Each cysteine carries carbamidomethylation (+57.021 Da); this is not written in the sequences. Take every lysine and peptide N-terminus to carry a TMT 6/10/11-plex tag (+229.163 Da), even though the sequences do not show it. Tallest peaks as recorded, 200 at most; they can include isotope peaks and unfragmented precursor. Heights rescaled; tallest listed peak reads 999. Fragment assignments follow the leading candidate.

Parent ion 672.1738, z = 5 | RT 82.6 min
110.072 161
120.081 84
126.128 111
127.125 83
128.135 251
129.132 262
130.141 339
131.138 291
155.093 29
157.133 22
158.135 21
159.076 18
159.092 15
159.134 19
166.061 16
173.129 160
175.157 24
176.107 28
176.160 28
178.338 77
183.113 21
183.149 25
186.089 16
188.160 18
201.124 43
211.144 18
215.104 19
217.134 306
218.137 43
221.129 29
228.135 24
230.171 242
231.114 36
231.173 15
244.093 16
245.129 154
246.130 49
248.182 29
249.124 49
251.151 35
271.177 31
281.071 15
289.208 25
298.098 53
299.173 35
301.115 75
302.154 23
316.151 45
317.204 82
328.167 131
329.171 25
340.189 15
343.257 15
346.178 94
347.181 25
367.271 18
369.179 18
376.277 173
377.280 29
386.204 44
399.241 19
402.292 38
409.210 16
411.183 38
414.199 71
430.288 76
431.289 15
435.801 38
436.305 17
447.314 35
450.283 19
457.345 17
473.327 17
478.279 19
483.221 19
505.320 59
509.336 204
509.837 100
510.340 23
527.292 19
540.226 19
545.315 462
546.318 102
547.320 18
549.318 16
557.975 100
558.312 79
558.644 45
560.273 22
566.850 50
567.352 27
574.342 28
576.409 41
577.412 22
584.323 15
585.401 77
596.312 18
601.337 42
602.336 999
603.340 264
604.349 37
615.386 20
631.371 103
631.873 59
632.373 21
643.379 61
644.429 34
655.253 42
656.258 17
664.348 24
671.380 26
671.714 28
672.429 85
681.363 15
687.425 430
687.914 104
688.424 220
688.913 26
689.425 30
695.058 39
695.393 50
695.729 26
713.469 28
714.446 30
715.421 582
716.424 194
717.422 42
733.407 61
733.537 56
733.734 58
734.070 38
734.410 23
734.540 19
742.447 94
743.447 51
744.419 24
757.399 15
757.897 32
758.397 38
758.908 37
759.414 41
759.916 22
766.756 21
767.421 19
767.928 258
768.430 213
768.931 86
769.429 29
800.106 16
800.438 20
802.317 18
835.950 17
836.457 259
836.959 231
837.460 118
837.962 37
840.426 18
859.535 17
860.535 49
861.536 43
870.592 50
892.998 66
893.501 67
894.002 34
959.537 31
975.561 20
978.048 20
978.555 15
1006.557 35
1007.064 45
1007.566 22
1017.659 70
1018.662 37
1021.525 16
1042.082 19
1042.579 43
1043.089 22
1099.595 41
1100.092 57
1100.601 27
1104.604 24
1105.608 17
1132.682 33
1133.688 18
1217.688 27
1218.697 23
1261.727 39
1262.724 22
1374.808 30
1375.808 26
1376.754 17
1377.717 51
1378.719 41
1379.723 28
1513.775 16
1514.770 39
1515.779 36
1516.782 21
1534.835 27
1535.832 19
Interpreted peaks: b4+ = 602.336, b5+ = 715.421, b3+ = 545.315, a5+ = 687.425, tag reporter = 130.141, internal PF-CO = 217.134, tag reporter = 131.138, b4+ iso1 = 603.340, tag reporter = 129.132, y9++ = 836.457, y8++ = 767.928, tag reporter = 128.135, tag ion = 230.171, y9++ iso1 = 836.959, a5+ iso1 = 688.424, y8++ iso1 = 768.430, y4++ = 509.336, b5+ iso1 = 716.424, y1+ = 376.277, imm. H = 110.072, internal TV-CO = 173.129, internal PF = 245.129, internal PFT-H2O = 328.167, y9++ iso2 = 837.460, tag reporter = 126.128, y7++ = 687.914, y6++ = 631.371, b3+ iso1 = 546.318, y4++ iso1 = 509.837, y9+++ = 557.975, internal PFT = 346.178, y8++ iso2 = 768.931, imm. F = 120.081, tag reporter = 127.125, b1+ = 317.204, y9+++ iso1 = 558.312, b2+ = 430.288, internal DAGG = 301.115, y4+ = 1017.659, y10++ iso1 = 893.501, y10++ = 892.998, y15+++ = 733.407, y6++ iso1 = 631.873, y15++ iso1 = 1100.092, y2+ = 733.537, internal HC = 298.098, y3+ = 870.592, y14+++ iso1 = 695.393, y5++ = 566.850, internal PF iso1 = 246.130, internal FT = 249.124, internal TVD = 316.151, y13++ iso1 = 1007.064, y9+++ iso2 = 558.644, internal TV = 201.124, internal PF-CO iso1 = 218.137, b8-H2O+ = 1042.579, b5+ iso2 = 717.422, y8-NH3++ = 759.414, y15++ = 1099.595, y14+++ = 695.058, y6+ = 1261.727, a2+ = 402.292, internal IHC = 411.183, y3++ = 435.801, y9++ iso3 = 837.962, b4+ iso2 = 604.349, y4+ iso1 = 1018.662, internal FT-H2O = 231.114, internal IH = 251.151, internal AGGL = 299.173, y13++ = 1006.557, y10++ iso2 = 894.002, y5+ = 1132.682, b7+ = 959.537, y7+ = 1374.808, a5+ iso2 = 689.425, y8++ iso3 = 769.429, y1+ iso1 = 377.280, internal FT-CO = 221.129, a4+ = 574.342, y15++ iso2 = 1100.601, y5++ iso1 = 567.352, y8+ = 1534.835, y7+ iso1 = 1375.808, y14+++ iso2 = 695.729, internal IP-CO = 183.149, internal PFT-H2O iso1 = 329.171, internal PFT iso1 = 347.181, a1+ = 289.208, internal GGL = 228.135, y4++ iso2 = 510.340, y13++ iso2 = 1007.566, y8-NH3++ iso1 = 759.916, internal PFTVD = 560.273, y6+ iso1 = 1262.724, internal TV-H2O = 183.113, y6++ iso2 = 632.373, y17+++ iso1 = 800.438, y12++ = 978.048, internal HCIE = 540.226, y14++ = 1042.082, y8+ iso1 = 1535.832, internal VD = 215.104, b3+ iso2 = 547.320, y2++ = 367.271, internal IP = 211.144, y5+ iso1 = 1133.688, y3++ iso1 = 436.305, y17+++ = 800.106, internal DAG = 244.093, internal AGG = 186.089, b4-H2O+ = 584.323, y12++ iso1 = 978.555, tag ion iso1 = 231.173, b2+ iso1 = 431.289
Best candidate: SLDGIPFTVDAGGLIHCIEDFHKK
Conf.: very high, 99%
Mods: only the fixed ones; Theoretical neutral mass: 3355.8207 Da; Share of listed intensity explained: 81%; Bond coverage: 20 of 23; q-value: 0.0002; Protein: Lipoma-preferred partner (LPP, Q93052); Residues: 508-531; Neutral mass: 3355.833 Da

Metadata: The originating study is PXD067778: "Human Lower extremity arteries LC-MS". The sample derives from Homo sapiens. The sample: material: lower extremity artery. Peptides were produced with trypsin as the protease. The peptide ions were fragmented by HCD; the mass spectrometer was TripleTOF 5600.